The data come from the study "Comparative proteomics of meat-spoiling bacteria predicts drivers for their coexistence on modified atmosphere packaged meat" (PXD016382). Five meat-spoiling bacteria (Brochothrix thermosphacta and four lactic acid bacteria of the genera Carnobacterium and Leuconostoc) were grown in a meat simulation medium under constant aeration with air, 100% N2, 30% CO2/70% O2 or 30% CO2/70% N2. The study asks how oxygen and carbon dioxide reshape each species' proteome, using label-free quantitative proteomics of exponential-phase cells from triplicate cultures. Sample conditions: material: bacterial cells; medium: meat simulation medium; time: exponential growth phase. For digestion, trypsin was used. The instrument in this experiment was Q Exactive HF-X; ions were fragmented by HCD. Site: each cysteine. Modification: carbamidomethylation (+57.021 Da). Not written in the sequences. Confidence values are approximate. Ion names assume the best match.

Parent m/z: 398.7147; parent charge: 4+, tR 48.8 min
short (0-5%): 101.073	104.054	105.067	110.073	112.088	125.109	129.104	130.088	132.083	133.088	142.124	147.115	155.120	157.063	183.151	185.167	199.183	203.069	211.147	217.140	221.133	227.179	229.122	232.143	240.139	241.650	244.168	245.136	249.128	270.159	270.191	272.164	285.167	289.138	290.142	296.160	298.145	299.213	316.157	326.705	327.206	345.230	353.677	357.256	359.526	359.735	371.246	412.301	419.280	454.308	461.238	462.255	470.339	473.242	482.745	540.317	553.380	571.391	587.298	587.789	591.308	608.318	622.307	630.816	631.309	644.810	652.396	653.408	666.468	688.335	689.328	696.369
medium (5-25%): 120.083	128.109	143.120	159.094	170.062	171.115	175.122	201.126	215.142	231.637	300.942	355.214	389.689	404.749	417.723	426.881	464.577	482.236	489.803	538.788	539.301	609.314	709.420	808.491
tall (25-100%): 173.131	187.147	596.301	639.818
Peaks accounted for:
| m/z | ion |
|---|---|
| 175.122 | y1 +R |
| 231.637 | y3++ +MR |
| 591.308 | y4 +E |
| 296.160 | y4++ |
| 353.677 | y5++ +D |
| 417.723 | y6++ +K |
| 538.788 | y8++ +LE |
| 359.526 | y8+++ |
| 596.301 | y9++ +D |
| 639.818 | y10++ +S |
| 426.881 | y10+++ |
| 464.577 | y11+++ +L |
| 201.126 | b2 +SI |
| 631.309 | b11++ |
| 473.242 | b12+++ +R |
| 688.335 | y5-H2O |
| 587.298 | y9-H2O++ |
| 587.789 | y9-NH3++ |
| 630.816 | y10-H2O++ |
| 622.307 | b11-H2O++ |
| 173.131 | a2 |
| 199.183 | internal-IL-CO |
| 203.069 | internal-SD |
| 227.179 | internal-IL |
| 229.122 | internal-DL |
| 298.145 | internal-LSD-H2O |
| 316.157 | internal-LSD |
| 104.054 | immonium M |
| 112.088 | immonium R-NH3 |
Sequence: SILSDLEKDEMRR
ID confidence: 99%
Modifications: none
Precursor error: +16.4 ppm
Backbone bonds with an ion: 10 of 12
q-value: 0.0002
Source protein: Polyribonucleotide nucleotidyltransferase (pnp, A0A1D2KHP7)
Location: 299-311
Neutral mass: 1590.830 Da
Order not shown by the fragments: S1-I2, L6-E7
Probable second peptide in the scan: TLGIVGLGHIGR (3+), giving b2 215.142, y2 232.143, b3 272.164, y3 345.230, y6 652.396, y7 709.420, y8 808.491